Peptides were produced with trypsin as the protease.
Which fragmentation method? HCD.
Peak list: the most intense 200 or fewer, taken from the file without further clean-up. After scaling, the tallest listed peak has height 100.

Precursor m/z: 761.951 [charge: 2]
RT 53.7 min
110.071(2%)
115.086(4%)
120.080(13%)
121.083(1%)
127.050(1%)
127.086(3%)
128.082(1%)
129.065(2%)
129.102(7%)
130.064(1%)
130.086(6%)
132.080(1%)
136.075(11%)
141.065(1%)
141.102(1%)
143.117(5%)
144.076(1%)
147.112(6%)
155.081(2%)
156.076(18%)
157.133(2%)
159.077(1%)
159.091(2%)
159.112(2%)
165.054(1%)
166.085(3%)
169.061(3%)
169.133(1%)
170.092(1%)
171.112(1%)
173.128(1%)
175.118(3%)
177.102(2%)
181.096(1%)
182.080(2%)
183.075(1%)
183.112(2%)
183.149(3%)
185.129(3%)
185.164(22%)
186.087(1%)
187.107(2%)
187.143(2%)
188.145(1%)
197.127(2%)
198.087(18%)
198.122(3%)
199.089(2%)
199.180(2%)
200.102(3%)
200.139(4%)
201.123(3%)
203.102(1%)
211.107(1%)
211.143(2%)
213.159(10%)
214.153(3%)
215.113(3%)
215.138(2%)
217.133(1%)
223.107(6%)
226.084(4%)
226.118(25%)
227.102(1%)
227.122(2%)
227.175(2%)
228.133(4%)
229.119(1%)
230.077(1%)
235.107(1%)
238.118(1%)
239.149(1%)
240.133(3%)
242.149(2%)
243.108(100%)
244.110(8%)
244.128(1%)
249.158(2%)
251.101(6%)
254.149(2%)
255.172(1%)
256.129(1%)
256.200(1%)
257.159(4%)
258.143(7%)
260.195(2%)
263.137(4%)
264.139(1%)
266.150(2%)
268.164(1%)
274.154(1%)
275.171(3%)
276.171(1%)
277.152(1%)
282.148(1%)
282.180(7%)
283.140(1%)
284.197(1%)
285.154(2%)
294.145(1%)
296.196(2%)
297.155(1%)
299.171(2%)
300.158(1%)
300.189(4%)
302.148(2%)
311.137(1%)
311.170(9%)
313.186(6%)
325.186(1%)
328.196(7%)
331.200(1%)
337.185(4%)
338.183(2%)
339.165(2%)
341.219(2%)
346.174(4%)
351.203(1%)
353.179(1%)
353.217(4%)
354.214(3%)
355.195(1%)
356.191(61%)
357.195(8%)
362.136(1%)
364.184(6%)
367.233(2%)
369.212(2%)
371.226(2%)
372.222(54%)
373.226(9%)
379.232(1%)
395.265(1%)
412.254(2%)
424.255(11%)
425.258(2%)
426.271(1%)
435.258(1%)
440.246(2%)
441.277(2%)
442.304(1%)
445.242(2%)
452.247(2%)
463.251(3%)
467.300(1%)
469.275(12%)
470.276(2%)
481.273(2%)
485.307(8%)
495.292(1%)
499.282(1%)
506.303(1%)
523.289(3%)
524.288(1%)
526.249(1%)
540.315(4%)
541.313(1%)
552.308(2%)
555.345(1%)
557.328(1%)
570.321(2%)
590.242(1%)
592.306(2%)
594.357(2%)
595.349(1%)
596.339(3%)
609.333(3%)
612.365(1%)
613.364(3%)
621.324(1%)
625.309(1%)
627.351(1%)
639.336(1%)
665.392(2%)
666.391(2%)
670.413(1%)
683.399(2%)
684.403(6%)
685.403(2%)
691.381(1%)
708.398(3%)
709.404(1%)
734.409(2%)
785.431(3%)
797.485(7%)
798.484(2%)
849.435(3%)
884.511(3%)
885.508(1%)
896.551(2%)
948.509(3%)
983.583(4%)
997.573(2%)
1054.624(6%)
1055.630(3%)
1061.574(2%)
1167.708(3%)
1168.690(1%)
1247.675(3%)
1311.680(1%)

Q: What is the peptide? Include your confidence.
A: [Carbamidomethyl]-ANLIASVLAQIPQK
Probability: 0.85

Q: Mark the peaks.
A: 129.065 b1, 129.102 y1-H2O, 130.086 y1-NH3, 141.065 internal AS-H2O, 147.112 y1, 157.133 internal IA-CO, 159.077 internal AS, 159.112 internal SV-CO, 183.149 internal IP-CO, 185.129 internal IA, 185.164 internal VL-CO, 187.107 internal SV, 198.122 internal PQ-CO, 199.180 internal LI-CO, 200.102 internal AQ, 200.139 internal NL-CO, 211.143 internal IP, 213.159 internal VL, 214.153 internal QI-CO, 215.113 a2, 226.084 b2-NH3, 226.118 internal PQ, 227.122 internal PQ 13C, 227.175 internal LI, 228.133 internal NL, 242.149 internal QI, 243.108 b2, 244.110 b2 13C, 257.159 y2-H2O, 258.143 y2-NH3, 275.171 y2, 276.171 y2 13C, 282.180 internal SVL-H2O, 284.197 internal VLA, 300.189 internal SVL, 313.186 internal LAQ, 328.196 a3, 338.183 b3-H2O, 339.165 b3-NH3, 341.219 internal NLI, 354.214 y3-H2O, 355.195 y3-NH3, 356.191 b3, 357.195 b3 13C, 371.226 internal IASV, 372.222 y3, 373.226 y3 13C, 412.254 internal NLIA, 426.271 internal LAQI, 441.277 a4, 452.247 b4-NH3, 469.275 b4, 470.276 b4 13C, 485.307 y4, 523.289 b5-NH3, 524.288 b5-NH3 13C, 540.315 b5, 541.313 b5 13C, 596.339 y5-NH3, 609.333 b6-H2O, 613.364 y5, 684.403 y6, 685.403 y6 13C, 708.398 b7-H2O, 709.404 b7-H2O 13C, 797.485 y7, 798.484 y7 13C, 896.551 y8, 983.583 y9, 1054.624 y10, 1055.630 y10 13C, 1167.708 y11

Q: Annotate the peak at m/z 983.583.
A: Identity of m/z 983.583: y9 - the last 9 residues (SVLAQIPQK), charge 1+.

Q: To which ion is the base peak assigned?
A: At m/z 243.108: b2, corresponding to the first 2 residues (AN), charge 1+.

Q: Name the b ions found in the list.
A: b1, b2, b3, b4 and b5.

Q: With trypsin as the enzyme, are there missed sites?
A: No missed sites.